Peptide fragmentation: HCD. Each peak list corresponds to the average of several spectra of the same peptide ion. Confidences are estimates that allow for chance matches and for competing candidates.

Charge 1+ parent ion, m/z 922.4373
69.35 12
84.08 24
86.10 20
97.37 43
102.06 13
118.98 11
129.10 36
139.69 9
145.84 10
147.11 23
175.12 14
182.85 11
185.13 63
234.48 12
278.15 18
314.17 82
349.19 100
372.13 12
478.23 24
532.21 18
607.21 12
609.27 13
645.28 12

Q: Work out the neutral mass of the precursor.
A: Mass (neutral) 921.430 Da, computed as (m/z − 1.00728) × 1.

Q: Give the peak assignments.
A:
y1	147.11
y2	278.15
y3	349.19
y4	478.23
y5	609.27
b2	185.13
b3	314.17
y1-H2O	129.10
imm(K-NH3)	84.08
imm(L/I)	86.10
imm(E)	102.06

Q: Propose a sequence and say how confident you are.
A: IAEMEAMK 99%

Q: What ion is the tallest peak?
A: The ion y3 accounts for m/z 349.19: the last 3 residues (AMK), charge 1+.

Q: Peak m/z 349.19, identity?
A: The ion y3 gives the peak at m/z 349.19; it corresponds to the last 3 residues (AMK), charge 1+.